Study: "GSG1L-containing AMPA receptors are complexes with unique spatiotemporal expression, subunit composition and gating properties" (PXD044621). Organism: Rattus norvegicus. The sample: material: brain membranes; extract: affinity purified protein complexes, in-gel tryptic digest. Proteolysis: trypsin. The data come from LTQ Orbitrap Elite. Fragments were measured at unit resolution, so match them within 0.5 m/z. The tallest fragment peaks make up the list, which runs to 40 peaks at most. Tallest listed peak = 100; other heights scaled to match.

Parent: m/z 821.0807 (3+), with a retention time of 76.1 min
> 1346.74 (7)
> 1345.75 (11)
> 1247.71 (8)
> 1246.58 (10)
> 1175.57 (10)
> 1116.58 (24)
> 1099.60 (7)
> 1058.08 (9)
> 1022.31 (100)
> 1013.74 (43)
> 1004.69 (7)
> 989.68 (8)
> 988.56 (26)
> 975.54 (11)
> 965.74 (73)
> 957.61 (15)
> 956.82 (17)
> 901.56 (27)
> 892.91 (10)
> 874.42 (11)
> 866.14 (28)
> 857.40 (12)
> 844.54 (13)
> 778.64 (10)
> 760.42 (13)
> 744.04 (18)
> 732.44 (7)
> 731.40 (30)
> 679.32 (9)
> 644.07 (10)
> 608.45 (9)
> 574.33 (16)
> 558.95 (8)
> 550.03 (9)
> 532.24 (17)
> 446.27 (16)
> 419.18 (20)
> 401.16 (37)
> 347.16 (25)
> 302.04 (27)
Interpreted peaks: b3-H2O = 302.04, y3 = 347.16, b4-H2O = 401.16, b4 = 419.18, y4 = 446.27, b5 = 532.24, y9++ = 558.95, y5 = 574.33, y10++ = 608.45, y11++ = 644.07, y12++ = 679.32, b7 = 731.40, b7 13C = 732.44, y13++ = 744.04, y6 = 760.42, b8 = 844.54, y15++ = 866.14, y7 = 874.42, y16-NH3++ or y16-H2O++ = 892.91, y16++ = 901.56, y17++ = 965.74, b9 = 975.54, y8 = 988.56, y8 13C = 989.68, y18++ = 1022.31, b19++ = 1058.08, y9 = 1116.58, b11 = 1175.57, b12 = 1246.58, b12 13C = 1247.71, b13 = 1345.75, b13 13C = 1346.74
Peptide call: (+27.99)-GFSVLQAIMEAAVQNNWQVTAR - 80%; else GFS(+27.99)VLQAIMEAAVQNNWQVTAR - 5%
Localization is not certain.
Source protein: Glutamate receptor 3 (Gria3, P19492) | Position in protein: 164-185 | Observed mass: 2460.220 Da